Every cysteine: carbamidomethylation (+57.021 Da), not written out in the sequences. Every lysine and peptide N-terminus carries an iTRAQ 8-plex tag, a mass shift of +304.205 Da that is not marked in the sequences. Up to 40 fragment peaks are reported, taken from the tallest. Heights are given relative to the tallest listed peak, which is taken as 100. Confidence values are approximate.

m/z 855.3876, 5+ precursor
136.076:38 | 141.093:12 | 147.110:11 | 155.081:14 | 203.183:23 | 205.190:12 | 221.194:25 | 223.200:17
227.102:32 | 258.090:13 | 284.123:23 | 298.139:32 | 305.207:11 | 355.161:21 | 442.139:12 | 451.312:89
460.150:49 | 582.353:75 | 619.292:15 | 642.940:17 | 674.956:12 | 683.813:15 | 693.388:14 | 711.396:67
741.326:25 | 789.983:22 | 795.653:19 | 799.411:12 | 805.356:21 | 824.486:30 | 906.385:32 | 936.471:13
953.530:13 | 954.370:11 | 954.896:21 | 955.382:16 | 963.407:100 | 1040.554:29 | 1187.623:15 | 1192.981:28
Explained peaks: 451.312 [y_1 +K]; 582.353 [y_2 +M]; 711.396 [y_3 +E]; 824.486 [y_4 +I]; 953.530 [y_5 +E]; 1040.554 [y_6 +S]; 1187.623 [y_7 +F]; 799.411 [b_4]; 936.471 [b_5 +H]; 619.292 [b_7²⁺ +WN[+0.9840]]; 683.813 [b_8²⁺ +E]; 741.326 [b_9²⁺ +N[+0.9840]]; 805.356 [b_11²⁺ +GA]; 906.385 [b_13²⁺ +SD]; 963.407 [b_14²⁺ +N]; 674.956 [b_15³⁺ +P]; 1192.981 [b_18²⁺ +CSD]; 795.653 [b_18³⁺]; 693.388 [y_3-H2O]; 954.896 [b_14-NH3²⁺]; 155.081 [int GP]; 227.102 [int PE]; 258.090 [int PC]; 284.123 [int GPE]; 298.139 [int PEA]; 355.161 [int AGPE]; 460.150 [int PCSD]; 136.076 [imm(Y)]
Call: NWGHHWN[+0.9840]EN[+0.9840]GASDNPCSDIYAGPEAFSEIEMK [very likely]
Mass error: -0.8 ppm | Backbone bonds with an ion: 17 of 31 | Measured neutral mass: 4271.902 Da | Order not fixed by the main ion series: N1-H4, W6-N7, G10-A11, S12-D13, C16-D18, I19-A25

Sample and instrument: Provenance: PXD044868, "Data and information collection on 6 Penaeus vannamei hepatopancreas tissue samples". Species of origin: Penaeus vannamei. Sample conditions: material: hepatopancreas; treatment: white spot syndrome virus infection; time: 12 h post infection. The digest was prepared with trypsin. Instrument for these spectra: Q Exactive HF.